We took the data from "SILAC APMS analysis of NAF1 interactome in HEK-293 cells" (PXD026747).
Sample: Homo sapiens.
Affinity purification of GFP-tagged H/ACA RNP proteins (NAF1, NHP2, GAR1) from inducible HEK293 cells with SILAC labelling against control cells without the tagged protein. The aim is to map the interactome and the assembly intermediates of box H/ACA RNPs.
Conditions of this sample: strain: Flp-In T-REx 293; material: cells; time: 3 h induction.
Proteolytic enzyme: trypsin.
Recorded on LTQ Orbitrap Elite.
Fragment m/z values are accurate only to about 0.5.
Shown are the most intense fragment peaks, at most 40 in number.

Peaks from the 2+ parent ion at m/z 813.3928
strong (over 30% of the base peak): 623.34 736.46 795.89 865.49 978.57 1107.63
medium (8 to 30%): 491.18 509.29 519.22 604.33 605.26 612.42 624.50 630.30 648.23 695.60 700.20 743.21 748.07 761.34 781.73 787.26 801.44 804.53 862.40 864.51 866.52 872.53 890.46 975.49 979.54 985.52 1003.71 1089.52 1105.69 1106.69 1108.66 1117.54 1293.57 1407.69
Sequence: MSGGWELELNGTEAK[Label:2H(4)], 0.99
Modifications: a SILAC label on K15 | Chemical formula: C69H104[2H]4N18O25S | Precursor mass error: +0.3 ppm | Intensity explained: 73% | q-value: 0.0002 | Species: Homo sapiens | Order not fixed by the main ion series: G11-K15
Fragment ions: 509.29 = y5; 623.34 = y6; 736.46 = y7; 865.49 = y8; 978.57 = y9; 1107.63 = y10; 1293.57 = y11; 1407.69 = y13; 748.07 = y14^2+; 519.22 = b5; 648.23 = b6; 761.34 = b7; 890.46 = b8; 1117.54 = b10; 630.30 = b6-H2O; 985.52 = b9-H2O; 491.18 = a5; 862.40 = a8; 975.49 = a9; 1089.52 = a10 or y10-H2O; 804.53 = prec-H2O^2+; 624.50 = y6 M+1; 866.52 = y8 M+1; 979.54 = y9 M+1; 1108.66 = y10 M+1